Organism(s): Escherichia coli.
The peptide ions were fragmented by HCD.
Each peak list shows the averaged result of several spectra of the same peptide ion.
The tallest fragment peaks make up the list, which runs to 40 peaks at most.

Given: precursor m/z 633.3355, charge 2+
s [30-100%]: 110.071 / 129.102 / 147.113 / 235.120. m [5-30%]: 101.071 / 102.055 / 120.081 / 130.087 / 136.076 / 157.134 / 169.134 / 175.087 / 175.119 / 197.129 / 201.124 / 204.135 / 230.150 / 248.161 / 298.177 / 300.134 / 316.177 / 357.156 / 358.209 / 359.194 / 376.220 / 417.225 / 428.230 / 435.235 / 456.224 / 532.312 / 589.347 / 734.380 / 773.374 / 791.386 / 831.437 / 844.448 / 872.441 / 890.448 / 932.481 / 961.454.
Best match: HPVTPW[+15.9949]GVQTK (98%)
PTMs: oxidation on W6
Elemental formula: C58H88N16O16
Protein match: Large ribosomal subunit protein uL2 (rplB, P60422)
Location: 243-253
Protein's organism: Escherichia coli
Order not shown by the fragments: H1-P2, P5-W6
Peak assignments: 147.113 (y1 +K), 248.161 (y2 +T), 376.220 (y3 +Q), 532.312 (y5 +GV), 831.437 (y7 +PW[+15.9949]), 932.481 (y8 +T), 235.120 (b2 +HP), 435.235 (b4 +VT), 791.386 (b7 +PW[+15.9949]G), 890.448 (b8 +V), 129.102 (y1-H2O), 130.087 (y1-NH3), 230.150 (y2-H2O), 358.209 (y3-H2O), 359.194 (y3-NH3), 316.177 (b3-H2O), 417.225 (b4-H2O), 773.374 (b7-H2O), 872.441 (b8-H2O), 169.134 (internal PV-CO), 197.129 (internal PV), 201.124 (internal VT), 298.177 (internal PVT), 300.134 (internal PW[+15.9949]), 357.156 (internal PW[+15.9949]G), 456.224 (internal PW[+15.9949]GV), 101.071 (Q immonium), 110.071 (H immonium)